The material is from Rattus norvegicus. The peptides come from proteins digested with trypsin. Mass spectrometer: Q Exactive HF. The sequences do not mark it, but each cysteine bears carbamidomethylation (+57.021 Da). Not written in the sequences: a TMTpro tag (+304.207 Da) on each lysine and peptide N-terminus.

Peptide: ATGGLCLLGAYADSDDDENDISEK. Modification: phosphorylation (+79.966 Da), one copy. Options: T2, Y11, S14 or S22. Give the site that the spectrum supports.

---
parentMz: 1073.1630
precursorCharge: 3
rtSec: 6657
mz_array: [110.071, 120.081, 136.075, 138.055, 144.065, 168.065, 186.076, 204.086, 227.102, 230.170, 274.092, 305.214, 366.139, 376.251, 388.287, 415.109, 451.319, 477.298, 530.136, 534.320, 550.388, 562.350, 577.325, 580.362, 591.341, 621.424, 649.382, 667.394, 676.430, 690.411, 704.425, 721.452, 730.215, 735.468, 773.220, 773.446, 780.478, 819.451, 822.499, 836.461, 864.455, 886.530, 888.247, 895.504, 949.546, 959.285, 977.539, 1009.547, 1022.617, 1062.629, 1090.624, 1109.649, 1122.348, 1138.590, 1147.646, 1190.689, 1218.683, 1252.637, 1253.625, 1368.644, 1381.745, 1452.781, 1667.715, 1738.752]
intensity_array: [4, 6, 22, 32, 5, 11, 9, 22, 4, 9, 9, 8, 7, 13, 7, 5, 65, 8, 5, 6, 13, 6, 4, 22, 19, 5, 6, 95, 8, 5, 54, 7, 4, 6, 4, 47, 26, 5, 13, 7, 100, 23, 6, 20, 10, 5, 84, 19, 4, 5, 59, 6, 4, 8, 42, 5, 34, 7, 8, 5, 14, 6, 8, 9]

ion(s): b(11) at 1381.745 and b(12) at 1452.781 | fits: S14 | does not fit: Y11. Localization to S14 is in line with y(3) at 667.394, y(4) at 780.478 and y(5) at 895.504; localization to S22 is not. Ion evidence (b(6) at 864.455, b(7) at 977.539 and b(8) at 1090.624) fits S14, not T2. S14 is the modified position, so the peptide reads ATGGLCLLGAYADS[+79.9663]DDDENDISEK.

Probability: 0.99
Identified fragments: 136.075 is immonium Y, 305.214 is cleaved tag, 376.251 is b(1), 451.319 is y(1), 477.298 is b(2), 534.320 is b(3), 562.350 is y(2)-H2O, 580.362 is y(2), 591.341 is b(4), 649.382 is y(3)-H2O, 667.394 is y(3), 676.430 is a(5), 704.425 is b(5), 780.478 is y(4), 836.461 is a(6), 864.455 is b(6), 895.504 is y(5), 949.546 is a(7), 977.539 is b(7), 1009.547 is y(6), 1062.629 is a(8), 1090.624 is b(8), 1138.590 is y(7), 1147.646 is b(9), 1190.689 is a(10), 1218.683 is b(10), 1253.625 is y(8), 1368.644 is y(9), 1381.745 is b(11), 1452.781 is b(12), 1667.715 is y(12)-H3PO4, 1738.752 is y(13)-H3PO4